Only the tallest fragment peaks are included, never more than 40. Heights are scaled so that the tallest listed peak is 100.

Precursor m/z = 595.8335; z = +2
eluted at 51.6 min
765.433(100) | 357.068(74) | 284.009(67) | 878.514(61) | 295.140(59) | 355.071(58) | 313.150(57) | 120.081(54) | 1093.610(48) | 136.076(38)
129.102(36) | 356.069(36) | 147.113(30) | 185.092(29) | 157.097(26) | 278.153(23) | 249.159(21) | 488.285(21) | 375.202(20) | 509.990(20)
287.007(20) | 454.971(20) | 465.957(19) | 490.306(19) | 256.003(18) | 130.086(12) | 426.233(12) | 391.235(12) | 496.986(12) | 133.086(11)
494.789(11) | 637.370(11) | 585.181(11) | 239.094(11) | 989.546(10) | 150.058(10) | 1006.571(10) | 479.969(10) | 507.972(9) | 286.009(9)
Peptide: PSQIGAFVLMK
Confidence: 99%
Elemental formula: C55H91N13O14S
Error: -0.4 ppm
Explained intensity: 55%
Backbone bonds with an ion: 9 of 10
Taxon: Homo sapiens
Neutral mass: 1189.652 Da
Residues whose order the peaks leave open: G5-A6
Assigned peaks: 120.081 Imm-F, 129.102 y1-H2O, 130.086 y1-NH3, 147.113 y1, 157.097 a2, 185.092 b2, 278.153 y2, 295.140 b3-H2O, 313.150 b3, 375.202 internal GAFV, 391.235 y3, 426.233 b4, 490.306 y4, 637.370 y5, 765.433 y7, 878.514 y8, 989.546 y9-NH3, 1006.571 y9, 1093.610 y10

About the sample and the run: Biological source: Homo sapiens. Frag. method: HCD.